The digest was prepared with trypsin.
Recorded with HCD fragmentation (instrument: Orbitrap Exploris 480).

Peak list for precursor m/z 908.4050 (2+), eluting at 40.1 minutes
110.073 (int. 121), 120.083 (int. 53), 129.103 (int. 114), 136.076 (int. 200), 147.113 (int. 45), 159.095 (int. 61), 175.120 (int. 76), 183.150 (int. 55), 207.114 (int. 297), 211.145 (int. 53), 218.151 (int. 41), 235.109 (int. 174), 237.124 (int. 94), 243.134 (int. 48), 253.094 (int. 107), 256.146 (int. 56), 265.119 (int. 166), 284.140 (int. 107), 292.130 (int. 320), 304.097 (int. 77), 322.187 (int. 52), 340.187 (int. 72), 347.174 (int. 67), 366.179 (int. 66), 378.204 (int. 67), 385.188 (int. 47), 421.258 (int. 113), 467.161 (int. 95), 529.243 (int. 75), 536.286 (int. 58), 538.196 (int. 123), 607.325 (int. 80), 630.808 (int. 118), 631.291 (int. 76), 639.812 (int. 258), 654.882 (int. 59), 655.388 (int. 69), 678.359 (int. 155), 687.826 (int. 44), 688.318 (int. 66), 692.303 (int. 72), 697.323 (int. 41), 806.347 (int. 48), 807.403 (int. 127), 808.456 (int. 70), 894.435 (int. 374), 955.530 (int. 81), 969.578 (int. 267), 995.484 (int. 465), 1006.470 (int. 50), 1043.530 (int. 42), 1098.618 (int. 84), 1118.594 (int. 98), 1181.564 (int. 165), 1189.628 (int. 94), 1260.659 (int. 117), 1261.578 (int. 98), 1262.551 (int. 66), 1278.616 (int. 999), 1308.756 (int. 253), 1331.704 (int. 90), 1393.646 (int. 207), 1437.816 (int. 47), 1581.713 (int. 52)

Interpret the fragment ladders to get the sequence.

In neutral form, the 2+ precursor at m/z 908.4050 has a mass of 1814.795 Da.

Start at 19.018 (water plus a proton) and follow the y series from the C-terminus:
y1 175.120: +156.102 = R
y2 322.187: +147.067 = F
y3 421.258: +99.071 = V
y4 536.286: +115.028 = D
y5 607.325: +71.039 = A
y6 678.359: +71.034 = A
y7 807.403: +129.044 = E
y8 894.435: +87.032 = S
y9 995.484: +101.049 = T
y10 1181.564: +186.080 = W
y11 1278.616: +97.052 = P
y12 1393.646: +115.030 = D
y14 1581.713: +188.067 = a mass that would fit G + M, or S + T
Mass difference, last y ion to MH+: 234.09 = a mass that would fit A + Y, or F + S

b ions read from the N-terminal end; the starting point is a proton (1.007):
b2 235.109: +234.102 = a mass that would fit A + Y, or F + S, or H + P
b3 292.130: +57.021 = G
b5 538.196: +246.066 = a mass that would fit D + M

From b 292.130, y 1393.646 and the neutral mass: 131.03 = M

Reading, N- to C-terminus: <gap 234.102>GMDPWTSEAADVFR (unresolved stretches are given as masses).

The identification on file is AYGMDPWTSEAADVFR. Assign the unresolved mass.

234.102 = AY (calculated 234.100)
Peptide mass: 1814.793 Da (calculated).

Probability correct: 99%
What each peak is: Imm-F at 120.083 | Imm-Y at 136.076 | y1 at 175.120 | a2 at 207.114 | b2 at 235.109 | PW-CO internal at 256.146 | PW internal at 284.140 | b3 at 292.130 | GMD internal at 304.097 | y2 at 322.187 | PWT internal at 385.188 | y3 at 421.258 | YGMD internal at 467.161 | y4 at 536.286 | b5 at 538.196 | y5 at 607.325 | y11-H2O++ at 630.808 | y11++ at 639.812 | y6 at 678.359 | y12-H2O++ at 688.318 | y12++ at 697.323 | y7 at 807.403 | y8 at 894.435 | y9 at 995.484 | y10 at 1181.564 | y11 at 1278.616 | y12 at 1393.646 | y14 at 1581.713
Apparently also in the isolation window: HDIYYNTVDGTLAAAYFYKDLAAK, charge 3, m/z 908.45; its peaks: y1 at 147.113 | y2 at 218.151 | b2 at 253.094 | b3 at 366.179 | b4 at 529.243 | b5 at 692.303 | b6 at 806.347 | y7 at 808.456 | y8 at 955.530 | b8 at 1006.470 | y9 at 1118.594 | y10 at 1189.628 | y12 at 1331.704